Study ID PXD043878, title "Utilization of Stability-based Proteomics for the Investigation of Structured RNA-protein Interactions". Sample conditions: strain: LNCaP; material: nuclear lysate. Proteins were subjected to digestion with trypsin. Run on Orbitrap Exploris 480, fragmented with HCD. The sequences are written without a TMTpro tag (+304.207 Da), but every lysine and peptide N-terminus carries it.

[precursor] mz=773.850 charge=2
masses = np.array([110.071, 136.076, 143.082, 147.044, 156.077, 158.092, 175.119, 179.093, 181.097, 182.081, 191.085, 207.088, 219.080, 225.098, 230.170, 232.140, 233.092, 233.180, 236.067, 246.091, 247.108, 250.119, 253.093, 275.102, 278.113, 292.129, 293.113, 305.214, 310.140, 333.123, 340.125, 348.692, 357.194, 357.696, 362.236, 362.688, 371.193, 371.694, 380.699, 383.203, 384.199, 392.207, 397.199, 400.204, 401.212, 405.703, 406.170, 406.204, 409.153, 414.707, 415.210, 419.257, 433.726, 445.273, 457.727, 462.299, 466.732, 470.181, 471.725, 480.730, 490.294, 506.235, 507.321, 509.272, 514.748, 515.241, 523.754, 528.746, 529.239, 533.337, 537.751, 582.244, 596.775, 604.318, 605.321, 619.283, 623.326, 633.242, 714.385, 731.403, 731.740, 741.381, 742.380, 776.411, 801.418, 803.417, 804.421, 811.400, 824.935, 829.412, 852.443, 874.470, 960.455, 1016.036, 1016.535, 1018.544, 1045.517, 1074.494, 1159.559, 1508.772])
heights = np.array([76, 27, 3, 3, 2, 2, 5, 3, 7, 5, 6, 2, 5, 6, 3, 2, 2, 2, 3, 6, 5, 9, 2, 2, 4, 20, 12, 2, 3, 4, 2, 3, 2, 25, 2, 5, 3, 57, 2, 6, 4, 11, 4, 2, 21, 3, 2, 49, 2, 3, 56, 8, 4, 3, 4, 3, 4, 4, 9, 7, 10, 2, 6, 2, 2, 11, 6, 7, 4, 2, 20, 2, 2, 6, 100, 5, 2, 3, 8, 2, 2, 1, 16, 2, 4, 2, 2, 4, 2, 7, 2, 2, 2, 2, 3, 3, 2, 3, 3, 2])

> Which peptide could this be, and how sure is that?
NADHSMNYQY
How sure: near certain

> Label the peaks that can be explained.
y1 (182.081); y2 (310.140); b1 (419.257); b2 (490.294); b3 (605.321); b4 (742.380); b5 (829.412); b5²⁺ (415.210); b6 (960.455); b6²⁺ (480.730); b7 (1074.494); b7²⁺ (537.751); b8²⁺ (619.283); y2-H2O (292.129); y2-NH3 (293.113); b5-H2O (811.400); b5-H2O²⁺ (406.204); b6-H2O²⁺ (471.725); b7-H2O²⁺ (528.746); b7-NH3²⁺ (529.239); a2 (462.299); a4 (714.385); a5 (801.418); int SM-CO (191.085); int HS-H2O (207.088); int SM (219.080); int HS (225.098); int MN (246.091); int NY-CO (250.119); int DH (253.093); int NY (278.113); int SMN (333.123); int DHS (340.125); int NYQ (406.170); int MNY (409.153); int HSMN (470.181); Imm-H (110.071); Imm-Y (136.076); tag ion (305.214)

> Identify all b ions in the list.
b1, b2, b3, b4, b5, b6, b7 and b8.

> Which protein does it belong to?
Interleukin enhancer-binding factor 3 (ILF3, Q12906), residues 884 to 893.

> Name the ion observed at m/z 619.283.
Assignment for m/z 619.283: b8²⁺, i.e. the first 8 residues (NADHSMNY), charge 2+.

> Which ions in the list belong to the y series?
y1 and y2.